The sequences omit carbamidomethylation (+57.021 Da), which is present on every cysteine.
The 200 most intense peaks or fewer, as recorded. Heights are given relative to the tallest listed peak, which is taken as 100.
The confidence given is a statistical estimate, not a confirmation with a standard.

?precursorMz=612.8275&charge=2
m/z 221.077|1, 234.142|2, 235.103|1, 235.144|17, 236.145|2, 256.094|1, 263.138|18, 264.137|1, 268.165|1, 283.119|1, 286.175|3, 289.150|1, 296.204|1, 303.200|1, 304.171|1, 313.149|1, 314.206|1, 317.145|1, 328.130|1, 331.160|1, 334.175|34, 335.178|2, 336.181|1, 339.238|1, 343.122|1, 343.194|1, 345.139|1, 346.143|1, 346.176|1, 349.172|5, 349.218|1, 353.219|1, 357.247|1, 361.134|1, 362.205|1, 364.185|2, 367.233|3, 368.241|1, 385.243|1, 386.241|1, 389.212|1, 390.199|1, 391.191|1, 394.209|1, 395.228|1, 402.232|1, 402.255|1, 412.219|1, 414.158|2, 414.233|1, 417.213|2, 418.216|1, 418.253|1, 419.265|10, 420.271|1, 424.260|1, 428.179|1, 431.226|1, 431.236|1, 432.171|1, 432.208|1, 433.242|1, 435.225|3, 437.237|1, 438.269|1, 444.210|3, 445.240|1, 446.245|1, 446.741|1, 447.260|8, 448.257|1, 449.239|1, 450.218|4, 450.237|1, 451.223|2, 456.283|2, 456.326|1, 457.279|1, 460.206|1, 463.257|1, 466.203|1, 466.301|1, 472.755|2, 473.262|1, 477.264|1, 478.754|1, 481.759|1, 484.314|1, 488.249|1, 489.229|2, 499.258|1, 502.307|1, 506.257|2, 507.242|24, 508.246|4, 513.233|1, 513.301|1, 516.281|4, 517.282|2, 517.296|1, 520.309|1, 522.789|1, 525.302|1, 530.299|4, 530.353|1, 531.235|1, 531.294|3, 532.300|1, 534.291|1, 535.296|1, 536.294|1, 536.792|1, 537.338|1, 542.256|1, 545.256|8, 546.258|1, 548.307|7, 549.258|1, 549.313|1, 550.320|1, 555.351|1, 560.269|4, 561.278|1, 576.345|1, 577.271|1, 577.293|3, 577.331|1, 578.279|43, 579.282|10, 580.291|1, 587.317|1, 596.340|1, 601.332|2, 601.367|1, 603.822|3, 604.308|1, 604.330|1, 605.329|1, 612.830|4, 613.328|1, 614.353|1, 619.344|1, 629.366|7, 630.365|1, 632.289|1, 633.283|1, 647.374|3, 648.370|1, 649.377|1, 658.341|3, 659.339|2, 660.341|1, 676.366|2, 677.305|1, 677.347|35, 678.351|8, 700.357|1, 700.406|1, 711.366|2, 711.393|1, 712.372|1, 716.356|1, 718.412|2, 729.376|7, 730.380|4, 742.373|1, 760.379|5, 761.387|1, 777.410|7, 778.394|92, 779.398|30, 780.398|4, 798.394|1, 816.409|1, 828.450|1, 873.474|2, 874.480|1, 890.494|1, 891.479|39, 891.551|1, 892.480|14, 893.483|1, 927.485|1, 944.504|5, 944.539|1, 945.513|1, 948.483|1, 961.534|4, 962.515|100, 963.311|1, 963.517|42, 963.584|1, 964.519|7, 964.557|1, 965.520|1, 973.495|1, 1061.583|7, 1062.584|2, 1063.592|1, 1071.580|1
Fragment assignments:
234.14: y2 +SK
349.17: y3 +N[+0.9840]
450.22: y4 +T
507.24: y5 +G
578.28: y6 +A
677.35: y7 +V
778.39: y8 +T
891.48: y9 +I
446.25: y9^2
962.52: y10 +A
481.76: y10^2
1061.58: y11 +V
531.29: y11^2
263.14: b2 +YV
334.18: b3 +A
447.26: b4 +I
548.31: b5 +T
647.37: b6 +V
718.41: b7 +A
331.16: y3-18
432.21: y4-18
489.23: y5-18
560.27: y6-18
760.38: y8-18
873.47: y9-18
437.24: y9-18^2
944.50: y10-18
472.76: y10-18^2
530.30: b5-18
629.37: b6-18
700.41: b7-18
973.50: b10-18
235.14: a2
419.27: a4
520.31: a5
603.82: parent-18^2
604.31: parent-17^2
612.83: parent^2
268.17: int(AIT-18)
286.18: int(AIT)
314.21: int(ITV)
345.14: int(AGTN[+0.9840])
361.13: int(GTN[+0.9840]S)
385.24: int(VAIT)
236.15: a2 13C
335.18: b3 13C
336.18: b3 13C2
346.14: int(AGTN[+0.9840]) 13C
420.27: a4 13C
451.22: y4 13C
508.25: y5 13C
549.31: b5 13C
550.32: b5 13C2
579.28: y6 13C
613.33: parent^2 13C
630.37: b6-18 13C
678.35: y7 13C
761.39: y8-18 13C
779.40: y8 13C
780.40: y8 13C2
874.48: y9-18 13C
892.48: y9 13C
893.48: y9 13C2
945.51: y10-18 13C
963.52: y10 13C
964.52: y10 13C2
965.52: y10 13C3
1062.58: y11 13C
1063.59: y11 13C2
Candidate: YVAITVAGTN[+0.9840]SK (confidence 98%)
Chemical formula: C54H89N13O19
Bond coverage: 10 of 11
Protein match: DUF7907 domain-containing protein (DAPK24_023730, A0AAV5R2M8)
Organism: Pichia kluyveri

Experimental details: Species listed for the study: Pichia kudriavzevii and Pichia kluyveri. The study examines the physiological strategies by which native Pichia yeasts antagonise the grey mould fungus Botrytis cinerea. Proteomes of Pichia kluyveri and Pichia kudriavzevii grown in mono-culture were profiled by label-free proteomics; only one run per species is deposited here. Recorded for this sample: material: cells from culture; treatment: mono-culture. The digest was prepared with trypsin. Acquisition instrument: timsTOF Pro.